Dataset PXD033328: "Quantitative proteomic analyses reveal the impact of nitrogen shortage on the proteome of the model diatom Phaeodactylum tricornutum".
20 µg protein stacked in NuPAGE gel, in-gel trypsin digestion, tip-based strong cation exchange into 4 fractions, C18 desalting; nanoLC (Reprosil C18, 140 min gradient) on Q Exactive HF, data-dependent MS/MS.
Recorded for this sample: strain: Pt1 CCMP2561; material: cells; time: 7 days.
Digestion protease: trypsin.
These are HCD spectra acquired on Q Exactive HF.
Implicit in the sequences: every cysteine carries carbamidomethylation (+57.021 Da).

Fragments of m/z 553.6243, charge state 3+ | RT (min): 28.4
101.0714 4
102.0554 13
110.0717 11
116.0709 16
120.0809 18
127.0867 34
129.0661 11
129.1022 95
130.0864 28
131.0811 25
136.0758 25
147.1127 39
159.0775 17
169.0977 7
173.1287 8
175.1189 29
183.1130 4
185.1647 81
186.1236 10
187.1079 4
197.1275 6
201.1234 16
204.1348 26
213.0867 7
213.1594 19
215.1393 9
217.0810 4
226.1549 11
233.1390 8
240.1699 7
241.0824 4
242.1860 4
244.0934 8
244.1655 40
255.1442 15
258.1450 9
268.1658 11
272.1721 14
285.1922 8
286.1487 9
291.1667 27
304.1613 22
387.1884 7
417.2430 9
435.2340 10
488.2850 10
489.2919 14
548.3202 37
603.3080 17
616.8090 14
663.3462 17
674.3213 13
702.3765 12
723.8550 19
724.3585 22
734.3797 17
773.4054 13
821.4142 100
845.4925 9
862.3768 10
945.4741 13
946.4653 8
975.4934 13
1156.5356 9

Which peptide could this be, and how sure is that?
IVVDTLRPEESESGK
Confidence: 99%

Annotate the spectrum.
mz,ion
147.1127,y(1)
204.1348,y(2)
291.1667,y(3)
862.3768,y(8)
616.8090,y(11)^2
674.3213,y(12)^2
723.8550,y(13)^2
213.1594,b(2)
129.1022,y(1)-18
130.0864,y(1)-17
186.1236,y(2)-18
187.1079,y(2)-17
185.1647,a(2)
102.0554,immonium E
724.3585,y(13)^2+i

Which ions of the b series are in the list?
b2.

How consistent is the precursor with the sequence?
The m/z calculates to 553.6247, so the error is -0.7 ppm.